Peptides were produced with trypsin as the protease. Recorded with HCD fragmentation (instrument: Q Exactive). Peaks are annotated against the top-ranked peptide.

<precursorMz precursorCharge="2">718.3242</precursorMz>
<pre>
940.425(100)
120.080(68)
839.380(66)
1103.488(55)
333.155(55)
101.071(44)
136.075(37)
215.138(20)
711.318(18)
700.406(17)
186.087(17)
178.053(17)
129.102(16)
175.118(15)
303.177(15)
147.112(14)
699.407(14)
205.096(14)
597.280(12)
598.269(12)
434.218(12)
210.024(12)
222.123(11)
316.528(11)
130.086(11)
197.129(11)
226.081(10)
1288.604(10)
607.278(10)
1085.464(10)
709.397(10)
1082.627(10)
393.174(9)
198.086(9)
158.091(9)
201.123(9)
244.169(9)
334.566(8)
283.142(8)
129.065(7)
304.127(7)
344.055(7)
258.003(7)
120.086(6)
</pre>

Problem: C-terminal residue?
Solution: That is arginine (R).

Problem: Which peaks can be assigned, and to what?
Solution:
175.118	y1 +R
303.177	y3 +AG
434.218	y4 +M
597.280	y5 +Y
711.318	y6 +N
940.425	y9 +TGA
1103.488	y10 +Y
205.096	b2 +FG
333.155	b3 +Q
158.091	y1-NH3
1085.464	y10-H2O
607.278	y11-H2O++
129.065	int(GA)
186.087	int(GQ)
393.174	int(QYT)
101.071	immonium Q
120.080	immonium F
136.075	immonium Y

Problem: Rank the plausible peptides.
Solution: FGQYTGANYMAGR (very strong)